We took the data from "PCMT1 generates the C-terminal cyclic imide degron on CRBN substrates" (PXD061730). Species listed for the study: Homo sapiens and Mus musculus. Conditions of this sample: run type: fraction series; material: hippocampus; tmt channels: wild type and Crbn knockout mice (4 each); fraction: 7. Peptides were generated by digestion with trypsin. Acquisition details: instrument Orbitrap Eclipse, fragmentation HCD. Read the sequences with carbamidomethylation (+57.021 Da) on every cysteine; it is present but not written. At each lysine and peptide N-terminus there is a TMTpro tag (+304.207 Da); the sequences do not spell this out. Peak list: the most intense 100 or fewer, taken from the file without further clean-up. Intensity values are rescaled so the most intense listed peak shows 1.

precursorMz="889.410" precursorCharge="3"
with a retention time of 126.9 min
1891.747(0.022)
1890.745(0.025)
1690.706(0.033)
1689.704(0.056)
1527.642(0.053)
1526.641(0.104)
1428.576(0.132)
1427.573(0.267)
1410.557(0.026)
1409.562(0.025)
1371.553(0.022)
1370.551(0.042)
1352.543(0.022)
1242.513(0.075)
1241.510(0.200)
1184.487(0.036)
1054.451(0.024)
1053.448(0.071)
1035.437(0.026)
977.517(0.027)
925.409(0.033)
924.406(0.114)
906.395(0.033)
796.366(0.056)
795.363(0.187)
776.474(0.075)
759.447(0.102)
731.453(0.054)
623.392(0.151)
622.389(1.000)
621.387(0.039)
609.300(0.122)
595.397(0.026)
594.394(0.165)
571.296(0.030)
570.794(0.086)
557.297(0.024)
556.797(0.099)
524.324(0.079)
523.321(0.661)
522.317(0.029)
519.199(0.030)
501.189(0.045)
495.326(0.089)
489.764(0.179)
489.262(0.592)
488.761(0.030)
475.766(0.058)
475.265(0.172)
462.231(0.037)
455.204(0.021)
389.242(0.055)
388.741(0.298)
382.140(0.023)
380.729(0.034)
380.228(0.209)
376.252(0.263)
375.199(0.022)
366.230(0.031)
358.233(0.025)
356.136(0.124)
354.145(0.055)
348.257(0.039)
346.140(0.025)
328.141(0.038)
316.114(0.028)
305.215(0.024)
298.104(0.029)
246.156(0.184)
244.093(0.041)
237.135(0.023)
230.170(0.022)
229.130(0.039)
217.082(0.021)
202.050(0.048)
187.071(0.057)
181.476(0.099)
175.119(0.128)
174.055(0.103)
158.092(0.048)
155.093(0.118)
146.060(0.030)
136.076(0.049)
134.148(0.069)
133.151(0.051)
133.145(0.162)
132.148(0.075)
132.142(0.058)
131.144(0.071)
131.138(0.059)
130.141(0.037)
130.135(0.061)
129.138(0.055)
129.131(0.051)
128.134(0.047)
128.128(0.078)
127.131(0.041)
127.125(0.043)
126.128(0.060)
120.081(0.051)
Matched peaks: 175.12 y1; 246.16 y2; 375.20 y3; 462.23 y4; 609.30 y5; 795.36 y7; 924.41 y8; 1053.45 y9; 1184.49 y10; 1241.51 y11; 1370.55 y12; 1427.57 y13; 1526.64 y14; 1689.70 y15; 376.25 b1; 523.32 b2; 622.39 b3; 759.45 b4; 380.23 b4++; 977.52 b5; 489.26 b5++; 570.79 b6++; 158.09 y1-NH3; 229.13 y2-NH3; 906.40 y8-H2O; 1035.44 y9-H2O; 1352.54 y12-H2O; 1409.56 y13-H2O; 1410.56 y13-NH3; 1890.75 y16-NH3; 348.26 a1; 495.33 a2; 594.39 a3; 731.45 a4; 187.07 int(GE); 217.08 int(SE); 237.14 int(VH); 244.09 int(GEG); 298.10 int(EEG-H2O); 316.11 int(EEG); 328.14 int(HW(+31.99)-CO); 354.15 int(W(+31.99)Y-CO); 356.14 int(HW(+31.99)); 382.14 int(W(+31.99)Y); 455.20 int(VHW(+31.99)); 519.20 int(HW(+31.99)Y); 120.08 immonium F; 136.08 immonium Y; 305.22 whole tag; 126.13 reporter; 127.13 reporter; 127.13 reporter; 128.13 reporter; 128.13 reporter; 129.13 reporter; 129.14 reporter; 130.14 reporter; 130.14 reporter; 131.14 reporter; 131.14 reporter; 132.14 reporter; 132.15 reporter; 133.15 reporter; 133.15 reporter; 134.15 reporter; 380.73 b4++ iso1; 489.76 b5++ iso1; 524.32 b2 iso1; 571.30 b6++ iso1; 595.40 a3 iso1; 623.39 b3 iso1; 796.37 y7 iso1; 925.41 y8 iso1; 1054.45 y9 iso1; 1242.51 y11 iso1; 1371.55 y12 iso1; 1428.58 y13 iso1; 1527.64 y14 iso1; 1690.71 y15 iso1; 1891.75 y16-NH3 iso1
Sequences that fit:
- AFVHW(+31.99)YVGEGMEEGEFSEAR 90%
Formula: C113[13C]7H169N27[15N]2O38S; Explained intensity: 84%; Bond coverage: 18 of 19; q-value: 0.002; Neutral mass: 2665.208 Da; Residues the ladder does not order: G14-E15